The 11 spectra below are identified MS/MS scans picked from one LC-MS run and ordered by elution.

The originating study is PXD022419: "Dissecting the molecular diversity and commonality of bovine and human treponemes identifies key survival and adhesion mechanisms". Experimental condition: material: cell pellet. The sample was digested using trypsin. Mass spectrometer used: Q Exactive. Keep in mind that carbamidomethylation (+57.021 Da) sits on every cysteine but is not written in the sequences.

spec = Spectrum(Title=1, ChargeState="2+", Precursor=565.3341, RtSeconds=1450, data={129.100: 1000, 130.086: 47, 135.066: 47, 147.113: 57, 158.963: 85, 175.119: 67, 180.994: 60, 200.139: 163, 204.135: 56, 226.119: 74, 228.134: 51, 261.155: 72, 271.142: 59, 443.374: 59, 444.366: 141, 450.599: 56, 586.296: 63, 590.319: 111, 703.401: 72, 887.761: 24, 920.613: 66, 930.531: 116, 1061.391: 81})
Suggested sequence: AKNLIVTEGGK
Posterior probability: 99%
Elemental formula: C49H88N14O16 | Precursor error: +3.0 ppm | Matched intensity: 26%
Peak annotations: 130.086 y1-NH3; 147.113 y1; 200.139 b2; 204.135 y2; 261.155 y3; 590.319 y6; 703.401 y7; 930.531 y9

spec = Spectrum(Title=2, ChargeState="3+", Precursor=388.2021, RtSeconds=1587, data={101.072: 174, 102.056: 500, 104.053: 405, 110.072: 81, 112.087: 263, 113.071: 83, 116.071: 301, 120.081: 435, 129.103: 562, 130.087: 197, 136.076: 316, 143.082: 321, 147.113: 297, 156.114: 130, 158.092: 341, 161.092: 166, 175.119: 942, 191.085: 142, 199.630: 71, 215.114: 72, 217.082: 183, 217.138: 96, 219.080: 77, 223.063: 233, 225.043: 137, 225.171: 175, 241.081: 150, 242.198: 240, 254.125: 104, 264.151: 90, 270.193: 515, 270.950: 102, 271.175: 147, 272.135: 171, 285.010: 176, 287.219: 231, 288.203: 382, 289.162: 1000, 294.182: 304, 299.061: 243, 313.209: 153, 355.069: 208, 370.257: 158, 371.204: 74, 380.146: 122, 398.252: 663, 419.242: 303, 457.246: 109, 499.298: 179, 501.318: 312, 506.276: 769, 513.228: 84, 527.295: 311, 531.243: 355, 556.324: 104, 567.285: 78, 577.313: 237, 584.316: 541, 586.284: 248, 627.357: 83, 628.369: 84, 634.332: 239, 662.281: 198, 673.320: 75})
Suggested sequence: KGSEEMLVGGR
Posterior probability: 90%
Elemental formula: C47H83N15O17S | Precursor error: +2.8 ppm | Matched intensity: 29%
Peak annotations: 102.056 E immonium; 104.053 M immonium; 112.087 R-NH3 immonium; 158.092 y1-NH3; 175.119 y1; 215.114 y2-NH3; 272.135 y3-NH3; 289.162 y3; 371.204 y4-NH3; 501.318 y5; 513.228 b5-H2O; 531.243 b5; 662.281 b6
Likely co-fragmented peptide: RIQEGASMIR (3+, m/z 387.55): 270.193 b2; 288.203 y2; 398.252 b3; 419.242 y3; 506.276 y4; 527.295 b4; 577.313 y5; 584.316 b5; 634.332 y6

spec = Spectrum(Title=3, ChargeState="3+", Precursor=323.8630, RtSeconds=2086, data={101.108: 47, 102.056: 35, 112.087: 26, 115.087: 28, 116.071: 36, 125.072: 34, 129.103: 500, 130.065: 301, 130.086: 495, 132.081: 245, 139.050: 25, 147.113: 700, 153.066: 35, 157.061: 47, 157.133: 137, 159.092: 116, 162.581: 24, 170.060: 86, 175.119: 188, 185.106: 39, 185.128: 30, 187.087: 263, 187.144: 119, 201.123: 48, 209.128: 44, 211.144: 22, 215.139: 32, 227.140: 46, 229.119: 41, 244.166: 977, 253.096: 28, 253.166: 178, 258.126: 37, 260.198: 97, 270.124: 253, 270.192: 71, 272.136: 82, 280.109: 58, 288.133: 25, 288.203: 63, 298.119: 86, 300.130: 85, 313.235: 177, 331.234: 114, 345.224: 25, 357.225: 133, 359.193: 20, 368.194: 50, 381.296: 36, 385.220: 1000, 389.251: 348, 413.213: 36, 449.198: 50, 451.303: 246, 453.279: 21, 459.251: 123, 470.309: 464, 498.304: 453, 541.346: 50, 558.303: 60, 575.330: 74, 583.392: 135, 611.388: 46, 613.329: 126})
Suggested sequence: IRDLLDPK
Posterior probability: 99%
Elemental formula: C43H76N12O13 | Precursor error: +1.7 ppm | Matched intensity: 57%
Peak annotations: 101.108 K immonium; 112.087 R-NH3 immonium; 129.103 y1-H2O; 130.086 y1-NH3; 147.113 y1; 201.123 internal DL-CO; 227.140 y2-NH3; 229.119 internal DL; 244.166 y2; 253.166 b2-NH3; 270.192 b2; 272.136 internal RD; 357.225 a3; 359.193 y3; 368.194 b3-NH3; 385.220 b3; 470.309 a4; 498.304 b4; 583.392 a5; 611.388 b5

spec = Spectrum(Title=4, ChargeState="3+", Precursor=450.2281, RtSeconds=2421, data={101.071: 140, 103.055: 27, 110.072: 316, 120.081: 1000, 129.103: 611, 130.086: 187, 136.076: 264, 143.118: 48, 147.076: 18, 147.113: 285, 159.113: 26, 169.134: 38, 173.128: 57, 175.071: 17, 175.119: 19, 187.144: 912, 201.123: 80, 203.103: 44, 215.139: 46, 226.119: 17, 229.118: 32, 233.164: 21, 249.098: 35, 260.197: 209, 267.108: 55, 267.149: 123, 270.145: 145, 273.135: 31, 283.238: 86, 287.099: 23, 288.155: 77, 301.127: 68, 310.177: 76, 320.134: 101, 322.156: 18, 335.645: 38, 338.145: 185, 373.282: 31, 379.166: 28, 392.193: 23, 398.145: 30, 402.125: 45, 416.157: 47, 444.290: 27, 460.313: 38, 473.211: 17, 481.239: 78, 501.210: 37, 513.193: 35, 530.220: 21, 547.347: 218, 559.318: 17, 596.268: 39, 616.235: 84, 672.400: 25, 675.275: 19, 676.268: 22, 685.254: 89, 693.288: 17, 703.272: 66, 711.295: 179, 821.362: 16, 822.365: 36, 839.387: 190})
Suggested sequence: AEHYDSVSSILK
Posterior probability: 90%
Elemental formula: C59H93N15O21 | Precursor error: -3.4 ppm | Matched intensity: 62%
Peak annotations: 110.072 H immonium; 129.103 y1-H2O; 130.086 y1-NH3; 136.076 Y immonium; 147.076 internal SS-CO; 147.113 y1; 173.128 internal SI-CO; 175.071 internal SS; 187.144 y3++; 201.123 internal SI; 249.098 internal EH-H2O; 260.197 y2; 267.108 internal EH; 270.145 internal SSI-H2O; 273.135 internal HY-CO; 288.155 internal SSI; 301.127 internal HY; 320.134 b3-H2O; 338.145 b3; 373.282 y3; 416.157 internal HYD; 460.313 y4; 501.210 b4; 547.347 y5; 616.235 b5; 675.275 a6; 685.254 b6-H2O; 703.272 b6
Likely co-fragmented peptide: TIFFKDDGNYK (3+, m/z 449.89): 215.139 b2; 310.177 y2; 481.239 y4; 596.268 y5; 711.295 y6; 839.387 y7

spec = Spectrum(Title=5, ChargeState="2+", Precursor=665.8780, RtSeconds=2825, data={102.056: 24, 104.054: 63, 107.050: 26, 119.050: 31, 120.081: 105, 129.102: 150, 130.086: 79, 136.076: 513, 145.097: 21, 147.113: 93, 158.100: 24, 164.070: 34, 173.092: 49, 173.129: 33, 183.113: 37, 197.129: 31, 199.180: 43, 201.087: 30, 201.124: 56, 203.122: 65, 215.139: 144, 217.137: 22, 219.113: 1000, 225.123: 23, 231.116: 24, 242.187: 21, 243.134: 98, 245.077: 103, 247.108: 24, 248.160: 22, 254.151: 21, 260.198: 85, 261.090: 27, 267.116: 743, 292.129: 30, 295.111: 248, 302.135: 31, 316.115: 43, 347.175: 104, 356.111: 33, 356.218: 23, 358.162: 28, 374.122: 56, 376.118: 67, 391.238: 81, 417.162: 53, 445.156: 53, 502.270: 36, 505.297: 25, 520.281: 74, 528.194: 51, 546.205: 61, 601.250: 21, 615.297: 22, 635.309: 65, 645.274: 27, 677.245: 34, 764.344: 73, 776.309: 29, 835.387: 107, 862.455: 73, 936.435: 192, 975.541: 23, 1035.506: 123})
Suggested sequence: ELLIEDLKETK
Posterior probability: 90%
Elemental formula: C59H103N13O21 | Precursor error: +1.7 ppm | Matched intensity: 14%
Peak annotations: 102.056 a1; 129.102 y1-H2O; 130.086 y1-NH3; 147.113 y1; 215.139 a2; 225.123 b2-H2O; 243.134 b2; 248.160 y2; 356.218 b3; 505.297 y4; 862.455 y7; 975.541 y8
Likely co-fragmented peptide: YMVTAEDEMLK (2+, m/z 665.31): 260.198 y2; 295.111 b2; 391.238 y3; 520.281 y4; 635.309 y5; 835.387 y7; 936.435 y8; 1035.506 y9

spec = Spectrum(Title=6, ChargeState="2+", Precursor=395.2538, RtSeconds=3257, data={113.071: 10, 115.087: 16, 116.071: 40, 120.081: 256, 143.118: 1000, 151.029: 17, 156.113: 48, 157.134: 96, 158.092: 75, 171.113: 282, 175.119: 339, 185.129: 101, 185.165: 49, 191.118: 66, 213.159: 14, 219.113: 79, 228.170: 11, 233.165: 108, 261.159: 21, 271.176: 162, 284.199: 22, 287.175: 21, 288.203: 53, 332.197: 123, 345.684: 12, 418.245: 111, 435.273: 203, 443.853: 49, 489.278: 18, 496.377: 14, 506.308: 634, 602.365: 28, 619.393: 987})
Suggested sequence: AVLAFLR
Posterior probability: 99%
Elemental formula: C38H64N10O8 | Precursor error: +2.8 ppm | Matched intensity: 95%
Peak annotations: 120.081 F immonium; 143.118 a2; 157.134 internal LA-CO; 158.092 y1-NH3; 171.113 b2; 175.119 y1; 185.129 internal LA; 185.165 internal VL-CO; 191.118 internal AF-CO; 213.159 internal VL; 219.113 internal AF; 233.165 internal FL-CO; 261.159 internal FL; 271.176 y2-NH3; 284.199 b3; 288.203 y2; 332.197 internal LAF; 418.245 y3-NH3; 435.273 y3; 489.278 y4-NH3; 506.308 y4; 602.365 y5-NH3; 619.393 y5

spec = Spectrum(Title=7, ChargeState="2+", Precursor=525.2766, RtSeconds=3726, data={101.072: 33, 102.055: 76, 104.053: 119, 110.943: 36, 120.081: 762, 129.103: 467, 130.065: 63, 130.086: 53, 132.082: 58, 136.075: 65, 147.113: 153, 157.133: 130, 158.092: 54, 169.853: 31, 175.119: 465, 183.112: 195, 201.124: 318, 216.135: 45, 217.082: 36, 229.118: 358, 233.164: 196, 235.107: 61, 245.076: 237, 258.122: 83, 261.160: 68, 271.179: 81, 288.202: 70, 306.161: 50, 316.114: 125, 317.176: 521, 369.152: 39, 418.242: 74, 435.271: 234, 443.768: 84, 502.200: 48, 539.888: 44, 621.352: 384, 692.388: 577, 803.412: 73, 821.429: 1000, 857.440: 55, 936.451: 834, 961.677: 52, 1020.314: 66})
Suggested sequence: IDEAWFLR
Posterior probability: 99%
Elemental formula: C50H72N12O13 | Precursor error: +4.3 ppm | Matched intensity: 71%
Peak annotations: 102.055 E immonium; 120.081 F immonium; 158.092 y1-NH3; 175.119 y1; 201.124 a2; 217.082 internal DE-CO; 229.118 b2; 233.164 internal FL-CO; 245.076 internal DE; 258.122 internal AW; 261.160 internal FL; 271.179 y2-NH3; 288.202 y2; 316.114 internal DEA; 418.242 y3-NH3; 435.271 y3; 621.352 y4; 692.388 y5; 803.412 y6-H2O; 821.429 y6; 936.451 y7

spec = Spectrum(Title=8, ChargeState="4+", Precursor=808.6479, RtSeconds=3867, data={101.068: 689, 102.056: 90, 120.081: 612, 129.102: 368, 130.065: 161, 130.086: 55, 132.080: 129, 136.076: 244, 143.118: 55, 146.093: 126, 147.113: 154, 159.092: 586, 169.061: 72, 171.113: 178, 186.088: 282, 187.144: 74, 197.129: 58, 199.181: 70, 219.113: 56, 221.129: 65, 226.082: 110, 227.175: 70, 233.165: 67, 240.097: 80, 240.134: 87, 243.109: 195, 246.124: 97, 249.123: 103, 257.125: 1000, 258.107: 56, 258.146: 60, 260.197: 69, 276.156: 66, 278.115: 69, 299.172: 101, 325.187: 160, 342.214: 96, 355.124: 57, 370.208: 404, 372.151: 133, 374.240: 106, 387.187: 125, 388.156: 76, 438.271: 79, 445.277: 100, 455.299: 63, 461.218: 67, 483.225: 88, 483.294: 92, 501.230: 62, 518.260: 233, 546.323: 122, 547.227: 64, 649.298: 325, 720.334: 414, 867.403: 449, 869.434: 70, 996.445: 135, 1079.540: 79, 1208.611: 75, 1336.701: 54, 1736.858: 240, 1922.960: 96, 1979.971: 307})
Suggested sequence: AGQLIFTLDSTKEQYNLANQEFAMNQEK
Posterior probability: 90%
Elemental formula: C141H219N37O48S | Precursor error: +2.2 ppm | Matched intensity: 59%
Peak annotations: 102.056 E immonium; 120.081 F immonium; 129.102 y1-H2O; 130.086 y1-NH3; 136.076 Y immonium; 147.113 y1; 186.088 internal GQ; 199.181 internal LI-CO; 219.113 internal FA; 221.129 internal FT-CO; 227.175 internal LI; 240.097 b3-NH3; 243.109 internal NQ; 249.123 internal FT; 257.125 b3; 258.107 internal EQ; 258.146 y2-H2O; 276.156 y2; 278.115 internal YN; 299.172 internal GQL; 342.214 a4; 370.208 b4; 372.151 internal NQE; 387.187 y3-NH3; 455.299 a5; 483.294 b5; 501.230 y4-NH3; 518.260 y4; 649.298 y5; 720.334 y6; 867.403 y7; 996.445 y8
Likely co-fragmented peptide: IGSWGWSGGAQKEYEQLTANLK (3+, m/z 808.41): 171.113 b2; 260.197 y2; 374.240 y3; 445.277 y4; 546.323 y5; 1208.611 y10; 1922.960 y17; 1979.971 y18

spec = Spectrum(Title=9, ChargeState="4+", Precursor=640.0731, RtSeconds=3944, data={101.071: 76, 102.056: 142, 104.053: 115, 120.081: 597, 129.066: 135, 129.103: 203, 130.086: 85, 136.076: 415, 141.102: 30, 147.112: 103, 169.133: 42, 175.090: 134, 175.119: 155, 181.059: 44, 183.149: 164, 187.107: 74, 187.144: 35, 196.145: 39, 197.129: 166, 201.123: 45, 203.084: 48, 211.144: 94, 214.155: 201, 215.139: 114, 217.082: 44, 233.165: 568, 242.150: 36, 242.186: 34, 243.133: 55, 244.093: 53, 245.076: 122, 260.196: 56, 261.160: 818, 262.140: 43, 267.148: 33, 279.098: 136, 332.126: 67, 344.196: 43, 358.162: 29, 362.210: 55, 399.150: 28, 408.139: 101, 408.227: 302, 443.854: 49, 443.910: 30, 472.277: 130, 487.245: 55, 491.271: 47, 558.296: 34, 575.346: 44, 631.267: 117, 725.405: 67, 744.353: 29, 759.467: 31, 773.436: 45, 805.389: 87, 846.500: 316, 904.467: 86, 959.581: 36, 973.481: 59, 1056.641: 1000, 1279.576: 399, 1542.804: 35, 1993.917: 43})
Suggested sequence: MAEILKEVEALNENPADDSVEIK
Posterior probability: 90%
Elemental formula: C109H181N27O41S | Precursor error: +0.2 ppm | Matched intensity: 14%
Peak annotations: 102.056 E immonium; 104.053 M immonium; 129.103 y1-H2O; 130.086 y1-NH3; 147.112 y1; 175.090 a2; 203.084 b2; 242.186 y2-H2O; 260.196 y2; 332.126 b3; 487.245 y9++; 558.296 b5; 805.389 y7; 973.481 y9

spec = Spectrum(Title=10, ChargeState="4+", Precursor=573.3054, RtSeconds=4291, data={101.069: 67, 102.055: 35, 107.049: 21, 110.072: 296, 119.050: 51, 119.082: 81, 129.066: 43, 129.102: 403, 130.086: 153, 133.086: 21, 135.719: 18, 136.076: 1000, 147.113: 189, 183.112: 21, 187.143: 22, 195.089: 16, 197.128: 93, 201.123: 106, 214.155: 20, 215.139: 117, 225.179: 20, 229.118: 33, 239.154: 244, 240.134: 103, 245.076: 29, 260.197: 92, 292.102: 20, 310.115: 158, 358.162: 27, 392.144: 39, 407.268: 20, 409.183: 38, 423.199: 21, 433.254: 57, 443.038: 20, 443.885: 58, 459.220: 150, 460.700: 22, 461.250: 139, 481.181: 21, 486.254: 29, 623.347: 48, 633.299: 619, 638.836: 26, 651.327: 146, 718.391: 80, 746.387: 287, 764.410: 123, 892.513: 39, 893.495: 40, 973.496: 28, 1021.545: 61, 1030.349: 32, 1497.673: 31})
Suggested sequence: EIVHGDLYTQIEKLDEFLK
Posterior probability: 90%
Elemental formula: C105H164N24O33 | Precursor error: +1.4 ppm | Matched intensity: 78%
Peak annotations: 101.069 Q immonium; 102.055 a1; 110.072 H immonium; 129.102 y1-H2O; 130.086 y1-NH3; 136.076 Y immonium; 147.113 y1; 195.089 internal HG; 201.123 internal DL-CO; 215.139 a2; 229.118 internal DL; 240.134 b4++; 245.076 internal DE; 260.197 y2; 310.115 internal HGD; 358.162 internal LDE; 392.144 internal DEF; 407.268 y3; 409.183 internal VHGD; 423.199 internal HGDL; 461.250 b4-H2O; 486.254 internal EKLD; 623.347 y10-NH3++; 633.299 b6-H2O; 651.327 y5; 746.387 b7-H2O; 764.410 y6; 892.513 y7; 1021.545 y8

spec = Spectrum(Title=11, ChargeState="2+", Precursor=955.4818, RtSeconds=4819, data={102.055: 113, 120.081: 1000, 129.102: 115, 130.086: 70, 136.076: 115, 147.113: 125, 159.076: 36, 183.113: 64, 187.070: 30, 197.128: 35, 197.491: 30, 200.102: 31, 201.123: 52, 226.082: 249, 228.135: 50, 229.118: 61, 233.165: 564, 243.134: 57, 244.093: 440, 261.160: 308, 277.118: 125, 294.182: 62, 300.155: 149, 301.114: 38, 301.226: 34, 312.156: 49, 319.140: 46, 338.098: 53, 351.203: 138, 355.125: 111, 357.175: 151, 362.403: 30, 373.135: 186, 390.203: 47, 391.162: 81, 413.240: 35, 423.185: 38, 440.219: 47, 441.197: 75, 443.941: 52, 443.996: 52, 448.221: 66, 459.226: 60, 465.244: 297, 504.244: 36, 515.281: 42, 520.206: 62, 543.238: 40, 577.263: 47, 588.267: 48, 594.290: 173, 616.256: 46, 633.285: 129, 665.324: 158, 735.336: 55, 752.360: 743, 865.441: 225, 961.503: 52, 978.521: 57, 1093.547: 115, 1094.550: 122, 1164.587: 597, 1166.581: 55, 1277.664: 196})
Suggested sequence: LFENEIADLISAENGFK
Posterior probability: 99%
Elemental formula: C86H132N20O29 | Precursor error: +1.1 ppm | Matched intensity: 89%
Peak annotations: 102.055 E immonium; 120.081 F immonium; 129.102 y1-H2O; 130.086 y1-NH3; 147.113 y1; 159.076 internal SA; 183.113 internal IS-H2O; 187.070 internal AD; 201.123 internal IS; 226.082 internal EN-H2O; 229.118 internal DL; 233.165 a2; 243.134 internal EI; 244.093 internal EN; 261.160 b2; 277.118 internal FE; 294.182 y2; 300.155 internal IAD; 301.114 internal ENG; 319.140 internal NGF; 351.203 y3; 355.125 internal ENE-H2O; 357.175 internal NEI; 373.135 internal ENE; 390.203 b3; 391.162 internal FEN; 413.240 internal IADL; 448.221 y4-NH3; 465.244 y4; 504.244 b4; 520.206 internal FENE; 577.263 y5-NH3; 594.290 y5; 616.256 b5-NH3; 633.285 b5; 665.324 y6; 735.336 y7-NH3; 752.360 y7; 865.441 y8; 961.503 y9-NH3; 978.521 y9; 1093.547 y10; 1094.550 y10 M+1; 1164.587 y11; 1277.664 y12